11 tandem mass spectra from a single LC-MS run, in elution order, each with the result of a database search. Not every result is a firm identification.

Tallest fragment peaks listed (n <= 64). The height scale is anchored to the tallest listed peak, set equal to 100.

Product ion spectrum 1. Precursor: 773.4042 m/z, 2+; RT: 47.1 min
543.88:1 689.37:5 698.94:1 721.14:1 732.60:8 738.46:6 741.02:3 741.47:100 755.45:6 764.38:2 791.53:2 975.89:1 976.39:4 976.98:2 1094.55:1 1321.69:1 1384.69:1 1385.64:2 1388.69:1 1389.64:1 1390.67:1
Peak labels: no assignments
Call: [+304.2071]-M[+15.9949]QSYTIGQAAR
Estimated confidence: possible, 60%
Next best: none in contention
Precursor neutral mass: 1544.794 Da

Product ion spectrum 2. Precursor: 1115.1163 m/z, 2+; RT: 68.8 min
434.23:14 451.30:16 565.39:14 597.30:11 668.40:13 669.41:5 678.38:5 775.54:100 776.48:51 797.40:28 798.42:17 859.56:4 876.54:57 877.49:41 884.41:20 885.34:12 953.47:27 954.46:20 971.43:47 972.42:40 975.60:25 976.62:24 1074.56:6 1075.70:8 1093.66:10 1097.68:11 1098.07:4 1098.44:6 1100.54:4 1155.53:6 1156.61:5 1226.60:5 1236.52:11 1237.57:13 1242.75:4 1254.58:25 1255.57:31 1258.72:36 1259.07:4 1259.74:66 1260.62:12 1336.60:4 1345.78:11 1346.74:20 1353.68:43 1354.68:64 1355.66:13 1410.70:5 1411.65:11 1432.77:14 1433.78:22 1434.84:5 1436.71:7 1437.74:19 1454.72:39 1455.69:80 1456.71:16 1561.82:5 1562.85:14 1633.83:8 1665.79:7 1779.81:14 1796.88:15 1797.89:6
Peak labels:
451.30	y1 +K[+304.2071]
565.39	y2 +N
678.38	y3 +L
775.54	y4 +P
876.54	y5 +T
975.60	y6 +V
1074.56	y7 +V
1258.72	y9 +PS
1345.78	y10 +S
1432.77	y11 +S
1561.82	y12 +E
434.23	b1 +[+304.2071]-E
597.30	b2 +Y
668.40	b3 +A
797.40	b4 +E
884.41	b5 +S
971.43	b6 +S
1155.53	b8 +PS
1254.58	b9 +V
1353.68	b10 +V
1454.72	b11 +T
859.56	y5-NH3
953.47	b6-H2O
1236.52	b9-H2O
1336.60	b10-NH3
1436.71	b11-H2O
1226.60	a9
669.41	b3 iso1
776.48	y4 iso1
798.42	b4 iso1
877.49	y5 iso1
885.34	b5 iso1
954.46	b6-H2O iso1
1156.61	b8 iso1
Call: [+304.2071]-EYAESSPSVVTPLNK[+304.2071]
Estimated confidence: confident, 99%
Next best: none in contention
Calculated mass: 2228.2186 Da
Precursor mass error: -0.2 ppm
Precursor neutral mass: 2228.218 Da
Order not fixed by the main ion series: P7-S8

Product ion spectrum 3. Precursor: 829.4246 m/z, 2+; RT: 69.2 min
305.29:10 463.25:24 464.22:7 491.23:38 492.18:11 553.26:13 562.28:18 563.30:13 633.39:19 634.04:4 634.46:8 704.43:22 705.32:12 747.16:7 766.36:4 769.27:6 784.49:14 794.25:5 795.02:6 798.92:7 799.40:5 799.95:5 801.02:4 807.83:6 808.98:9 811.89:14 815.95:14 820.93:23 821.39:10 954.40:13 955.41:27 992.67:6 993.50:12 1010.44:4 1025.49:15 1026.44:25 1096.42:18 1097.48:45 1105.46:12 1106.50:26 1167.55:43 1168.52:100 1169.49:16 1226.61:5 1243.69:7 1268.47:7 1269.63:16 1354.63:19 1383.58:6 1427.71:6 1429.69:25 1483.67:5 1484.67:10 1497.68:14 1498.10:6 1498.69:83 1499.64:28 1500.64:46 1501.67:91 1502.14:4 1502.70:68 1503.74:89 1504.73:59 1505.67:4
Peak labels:
553.26	y4
954.40	y7 +C[+57.0215]QL
1025.49	y8 +A
1096.42	y9 +A
1167.55	y10 +A
491.23	b1 +[+304.2071]-W
562.28	b2 +A
633.39	b3 +A
704.43	b4 +A
992.67	b6 +C[+57.0215]Q
1105.46	b7 +L
1483.67	b10 +YNT
463.25	a1
821.39	prec-NH3++
492.18	b1 iso1
705.32	b4 iso1
Call: [+304.2071]-WAAAC[+57.0215]QLYNTR
Estimated confidence: confident, 99%
Next best: none in contention
Calculated mass: 1656.8367 Da
Precursor mass error: -1.2 ppm
Precursor neutral mass: 1656.835 Da
Order not fixed by the main ion series: C5-Q6, Y8-T10

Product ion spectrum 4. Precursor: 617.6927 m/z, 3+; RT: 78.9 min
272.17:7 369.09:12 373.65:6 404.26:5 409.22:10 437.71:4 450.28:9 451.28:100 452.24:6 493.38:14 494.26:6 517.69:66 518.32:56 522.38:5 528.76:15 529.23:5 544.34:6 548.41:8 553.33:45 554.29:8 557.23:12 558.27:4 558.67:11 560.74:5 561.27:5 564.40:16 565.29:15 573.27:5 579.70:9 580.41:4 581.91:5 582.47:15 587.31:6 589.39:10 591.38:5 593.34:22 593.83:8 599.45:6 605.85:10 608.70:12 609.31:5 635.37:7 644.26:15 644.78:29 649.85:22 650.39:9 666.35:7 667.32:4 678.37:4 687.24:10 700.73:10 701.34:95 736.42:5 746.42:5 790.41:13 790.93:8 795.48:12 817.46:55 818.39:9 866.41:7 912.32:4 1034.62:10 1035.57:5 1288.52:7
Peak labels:
272.17	y2 +PR
553.33	y5 +PAL
666.35	y6 +L
795.48	y7 +E
866.41	y8 +A
1034.62	y10 +PA
517.69	y10++
581.91	y12++ +GA
746.42	b5
817.46	b6 +A
409.22	b6++
493.38	b8++ +PA
528.76	b9++ +A
593.34	b10++ +E
649.85	b11++ +L
790.41	b14++ +PAL
544.34	y11-H2O++
554.29	y5 iso1
818.39	b6 iso1
1035.57	y10 iso1
Call: [+304.2071]-AELAGAPAAELPALPR
Estimated confidence: confident, 99%
Next best: none in contention
Calculated mass: 1850.0586 Da
Precursor mass error: -1.3 ppm
Precursor neutral mass: 1850.056 Da
Order not fixed by the main ion series: A1-A4, P7-A8, P12-L14, P15-R16

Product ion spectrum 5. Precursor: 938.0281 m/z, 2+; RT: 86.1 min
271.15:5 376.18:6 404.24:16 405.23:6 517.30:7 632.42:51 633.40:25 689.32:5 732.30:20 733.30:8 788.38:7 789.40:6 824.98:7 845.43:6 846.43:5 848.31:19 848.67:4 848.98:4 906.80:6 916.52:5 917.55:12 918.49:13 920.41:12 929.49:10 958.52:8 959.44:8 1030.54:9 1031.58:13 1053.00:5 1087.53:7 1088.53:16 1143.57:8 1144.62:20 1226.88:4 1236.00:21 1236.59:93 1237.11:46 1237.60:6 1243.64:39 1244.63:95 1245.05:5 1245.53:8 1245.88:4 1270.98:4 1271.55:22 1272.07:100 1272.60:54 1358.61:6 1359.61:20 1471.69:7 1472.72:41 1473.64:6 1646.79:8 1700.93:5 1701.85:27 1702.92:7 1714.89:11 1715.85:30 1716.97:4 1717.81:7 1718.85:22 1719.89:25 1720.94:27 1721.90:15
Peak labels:
732.30	y8
845.43	y9 +I
958.52	y10 +L
1087.53	y11 +E
1243.64	y13 +GV
1358.61	y14 +D
1471.69	y15 +L
404.24	b1 +[+304.2071]-V
517.30	b2 +L
632.42	b3 +D
689.32	b4 +G
788.38	b5 +V
917.55	b6 +E
1030.54	b7 +L
1143.57	b8 +I
1700.93	b15
376.18	a1
405.23	b1 iso1
633.40	b3 iso1
733.30	y8 iso1
Call: [+304.2071]-VLDGVELIGGGTVADR
Estimated confidence: confident, 99%
Next best: none in contention
Calculated mass: 1874.0434 Da
Precursor mass error: -0.9 ppm
Precursor neutral mass: 1874.042 Da
Order not fixed by the main ion series: G9-D15

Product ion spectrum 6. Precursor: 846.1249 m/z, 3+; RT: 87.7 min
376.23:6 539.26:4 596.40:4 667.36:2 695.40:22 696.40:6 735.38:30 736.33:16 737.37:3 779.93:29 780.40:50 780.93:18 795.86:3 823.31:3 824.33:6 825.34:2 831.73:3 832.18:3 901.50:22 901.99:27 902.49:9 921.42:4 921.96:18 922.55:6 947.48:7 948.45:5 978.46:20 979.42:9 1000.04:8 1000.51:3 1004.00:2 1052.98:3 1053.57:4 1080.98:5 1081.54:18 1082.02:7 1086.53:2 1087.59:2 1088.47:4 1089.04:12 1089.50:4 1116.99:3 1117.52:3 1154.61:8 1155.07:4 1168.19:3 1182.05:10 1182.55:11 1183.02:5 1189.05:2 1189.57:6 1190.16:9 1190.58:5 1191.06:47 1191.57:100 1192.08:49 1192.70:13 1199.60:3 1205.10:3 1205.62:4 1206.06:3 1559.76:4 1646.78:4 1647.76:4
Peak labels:
735.38	y6
947.48	y8 +PD
780.40	y14++
921.96	y17++ +PAD
1081.54	y20++ +YGV
376.23	b1 +[+304.2071]-A
539.26	b2 +Y
596.40	b3 +G
695.40	b4 +V
978.46	b7 +PAD
901.99	b15++
1052.98	b18++ +GFV
1089.04	b19++ +A
1182.05	b20++ +W
1086.53	y9-NH3
1199.60	y10-NH3
1189.57	b10-H2O
696.40	b4 iso1
736.33	y6 iso1
948.45	y8 iso1
979.42	b7 iso1
Call: [+304.2071]-AYGVPADGATLIRPDGFVAWR
Estimated confidence: confident, 99%
Next best: none in contention
Calculated mass: 2535.3559 Da
Precursor mass error: -1.2 ppm
Precursor neutral mass: 2535.353 Da
Order not fixed by the main ion series: P5-D7, G8-R13, P14-D15, G16-V18

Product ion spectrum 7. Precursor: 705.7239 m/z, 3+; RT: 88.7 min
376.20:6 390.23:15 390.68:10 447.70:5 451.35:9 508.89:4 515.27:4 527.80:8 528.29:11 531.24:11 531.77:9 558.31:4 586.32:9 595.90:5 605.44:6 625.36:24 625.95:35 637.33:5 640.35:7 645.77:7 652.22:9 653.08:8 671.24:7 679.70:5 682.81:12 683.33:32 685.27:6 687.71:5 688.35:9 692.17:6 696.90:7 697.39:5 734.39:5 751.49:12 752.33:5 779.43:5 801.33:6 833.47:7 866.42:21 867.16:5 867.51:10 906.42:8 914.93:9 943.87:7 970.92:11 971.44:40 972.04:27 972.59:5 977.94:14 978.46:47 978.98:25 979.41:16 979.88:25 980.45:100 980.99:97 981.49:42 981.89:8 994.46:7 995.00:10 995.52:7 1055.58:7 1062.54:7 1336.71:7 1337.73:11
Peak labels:
779.43	y4
390.23	y4++
625.36	y8++
683.33	y9++ +D
376.20	b1 +[+304.2071]-A
751.49	b4 +LFD
866.42	b5 +D
1336.71	b9
971.44	b12++ +K[+304.2071]GD
752.33	b4 iso1
Call: [+304.2071]-ALFDDLLEDK[+304.2071]GDR
Estimated confidence: probable, 90%
Next best: none in contention
Calculated mass: 2114.1505 Da
Precursor mass error: -0.3 ppm
Precursor neutral mass: 2114.150 Da
Order not fixed by the main ion series: L2-D4, L6-D9, K10-D12

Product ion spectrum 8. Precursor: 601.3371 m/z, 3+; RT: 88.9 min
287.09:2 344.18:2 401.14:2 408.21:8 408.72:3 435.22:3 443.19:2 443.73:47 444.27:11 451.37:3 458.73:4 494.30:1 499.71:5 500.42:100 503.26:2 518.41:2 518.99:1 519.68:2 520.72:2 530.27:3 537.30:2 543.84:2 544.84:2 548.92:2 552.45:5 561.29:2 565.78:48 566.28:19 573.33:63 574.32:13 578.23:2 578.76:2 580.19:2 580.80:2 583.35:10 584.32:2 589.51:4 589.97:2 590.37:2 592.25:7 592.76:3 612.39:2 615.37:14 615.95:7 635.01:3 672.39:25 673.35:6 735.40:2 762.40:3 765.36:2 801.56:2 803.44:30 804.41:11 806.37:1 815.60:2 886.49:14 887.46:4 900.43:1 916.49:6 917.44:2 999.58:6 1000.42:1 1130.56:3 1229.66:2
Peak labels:
573.33	y5
672.39	y6 +V
803.44	y7 +M
916.49	y8 +L
458.73	y8++
886.49	b6
443.73	b6++
999.58	b7 +L
500.42	b7++
1130.56	b8 +M
565.78	b8++
1229.66	b9 +V
615.37	b9++
574.32	y5 iso1
673.35	y6 iso1
804.41	y7 iso1
887.46	b6 iso1
917.44	y8 iso1
1000.42	b7 iso1
Call: [+304.2071]-LGPDQALMVPIGMR
Estimated confidence: probable, 90%
Next best: none in contention
Calculated mass: 1800.9915 Da
Precursor mass error: -1.1 ppm
Precursor neutral mass: 1800.989 Da
Order not fixed by the main ion series: L1-A6, P10-R14

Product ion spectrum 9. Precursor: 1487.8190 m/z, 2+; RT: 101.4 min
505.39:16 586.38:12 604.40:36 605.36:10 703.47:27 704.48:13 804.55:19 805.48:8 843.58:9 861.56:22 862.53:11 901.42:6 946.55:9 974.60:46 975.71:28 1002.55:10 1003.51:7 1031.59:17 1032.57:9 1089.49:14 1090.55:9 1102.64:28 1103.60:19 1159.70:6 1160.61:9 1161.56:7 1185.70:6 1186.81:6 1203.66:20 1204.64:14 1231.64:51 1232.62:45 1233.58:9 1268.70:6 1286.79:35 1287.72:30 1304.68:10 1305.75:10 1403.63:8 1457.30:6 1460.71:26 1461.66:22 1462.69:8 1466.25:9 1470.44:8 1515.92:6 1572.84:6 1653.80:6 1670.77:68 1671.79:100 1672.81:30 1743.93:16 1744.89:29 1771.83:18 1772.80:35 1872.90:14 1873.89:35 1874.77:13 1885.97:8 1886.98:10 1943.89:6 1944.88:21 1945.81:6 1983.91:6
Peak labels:
901.42	y8
1002.55	y9 +T
1089.49	y10 +S
1160.61	y11 +A
1231.64	y12 +A
1403.63	y14 +GD
1460.71	y15 +G
1670.77	y17 +PL
1771.83	y18 +T
1872.90	y19 +T
1943.89	y20 +A
505.39	b2 +[+304.2071]-TV
604.40	b3 +V
703.47	b4 +V
804.55	b5 +T
861.56	b6 +G
974.60	b7 +I
1031.59	b8 +G
1102.64	b9 +A
1203.66	b10 +T
1304.68	b11 +T
1743.93	b16
1885.97	b18 +AA
1653.80	y17-NH3
1983.91	y21-NH3
843.58	b6-H2O
1185.70	b10-H2O
1286.79	b11-H2O
946.55	a7
586.38	y6 or b3-H2O
605.36	b3 iso1
704.48	b4 iso1
805.48	b5 iso1
862.53	b6 iso1
975.71	b7 iso1
1003.51	y9 iso1
1032.57	b8 iso1
1090.55	y10 iso1
1103.60	b9 iso1
1161.56	y11 iso1
1204.64	b10 iso1
1232.62	y12 iso1
1287.72	b11-H2O iso1
1305.75	b11 iso1
1461.66	y15 iso1
1886.98	b18 iso1
Call: [+304.2071]-TVVVTGIGATTPLGGDAASTWEGLLAGR
Estimated confidence: probable, 90%
Next best: none in contention
Calculated mass: 2973.6096 Da
Precursor mass error: +4.7 ppm
Precursor neutral mass: 2973.623 Da
Order not fixed by the main ion series: T1-V2, P12-L13, G15-D16, W21-R28

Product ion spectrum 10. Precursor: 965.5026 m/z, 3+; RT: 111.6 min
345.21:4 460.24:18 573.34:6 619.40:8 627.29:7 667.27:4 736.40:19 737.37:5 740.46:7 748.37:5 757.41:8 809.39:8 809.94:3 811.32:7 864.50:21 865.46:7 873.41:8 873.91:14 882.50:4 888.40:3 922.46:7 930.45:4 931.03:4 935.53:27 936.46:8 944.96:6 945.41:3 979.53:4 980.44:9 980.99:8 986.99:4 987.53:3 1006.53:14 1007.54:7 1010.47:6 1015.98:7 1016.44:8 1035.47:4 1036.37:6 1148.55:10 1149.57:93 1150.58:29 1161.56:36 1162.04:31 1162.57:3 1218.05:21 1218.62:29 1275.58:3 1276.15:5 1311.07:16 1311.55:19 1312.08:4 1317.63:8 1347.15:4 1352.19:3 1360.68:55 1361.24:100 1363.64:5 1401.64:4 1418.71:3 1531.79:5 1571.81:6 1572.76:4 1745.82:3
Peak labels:
345.21	y3 +AVR
460.24	y4 +D
573.34	y5 +L
736.40	y6 +Y
935.53	y8 +AQ
1006.53	y9 +A
1363.64	y12 +DEL
1745.82	y16
873.91	y16++
979.53	b6
1036.37	b7 +G
1149.57	b8 +L
1317.63	b10 +PA
1418.71	b11 +T
1531.79	b12 +L
888.40	b14++ +DE
944.96	b15++ +L
980.44	b16++ +A
1161.56	b19++ +AQY
1218.05	b20++ +L
1275.58	b21++ +D
1311.55	b22++ +A
1360.68	b23++ +V
757.41	b12-H2O++
864.50	y7 or b5
1016.44	y19++ or b17++
737.37	y6 iso1
936.46	y8 iso1
1007.54	y9 iso1
1150.58	b8 iso1
Call: [+304.2071]-SLTEEDGLPATLDELAAQYLDAVR
Estimated confidence: confident, 99%
Next best: none in contention
Calculated mass: 2893.4881 Da
Precursor mass error: -0.7 ppm
Precursor neutral mass: 2893.486 Da
Order not fixed by the main ion series: S1-D6, P9-A10, D13-E14, A17-Q18

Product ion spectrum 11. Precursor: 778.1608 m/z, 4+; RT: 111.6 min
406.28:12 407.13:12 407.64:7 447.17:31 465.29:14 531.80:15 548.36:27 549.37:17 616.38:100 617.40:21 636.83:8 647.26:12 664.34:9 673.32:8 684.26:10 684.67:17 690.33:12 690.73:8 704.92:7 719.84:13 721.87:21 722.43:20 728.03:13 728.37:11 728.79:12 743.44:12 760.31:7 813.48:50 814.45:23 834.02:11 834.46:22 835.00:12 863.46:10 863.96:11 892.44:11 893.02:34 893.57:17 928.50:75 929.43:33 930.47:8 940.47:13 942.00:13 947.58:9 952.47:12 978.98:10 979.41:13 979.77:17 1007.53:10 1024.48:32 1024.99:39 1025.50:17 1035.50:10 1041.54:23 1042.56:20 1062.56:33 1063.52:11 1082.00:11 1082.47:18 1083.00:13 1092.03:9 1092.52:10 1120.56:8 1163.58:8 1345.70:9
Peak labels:
813.48	y7
407.64	y7++
928.50	y8 +D
1041.54	y9 +L
834.46	y15++
940.47	y17++ +DP
1024.99	y19++ +PA
1082.00	y20++ +D
406.28	b1 +[+304.2071]-T
616.38	b3 +PL
947.58	b6 +PSF
1062.56	b7 +D
1345.70	b10 +PAD
673.32	b10++
863.96	b14++
978.98	b16++ +DD
1035.50	b17++ +L
1092.03	b18++ +L
617.40	b3 iso1
814.45	y7 iso1
929.43	y8 iso1
1063.52	b7 iso1
Call: [+304.2071]-TPLPSFDPADPLGIDDLLDPEDLAIR
Estimated confidence: probable, 90%
Next best: none in contention
Calculated mass: 3108.6192 Da
Precursor mass error: -1.6 ppm
Precursor neutral mass: 3108.614 Da
Order not fixed by the main ion series: P2-L3, P4-F6, P8-A9, L12-I14, P20-R26

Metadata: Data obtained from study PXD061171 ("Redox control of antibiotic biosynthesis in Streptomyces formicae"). The origin of the sample is Streptomyces formicae. Sample conditions: material: whole-cell biomass; medium: SFM agar; time: 5 days growth. Enzyme: trypsin. Mass spectrometer Orbitrap Eclipse, fragmentation CID. Expect fragment mass errors of up to 0.5 m/z.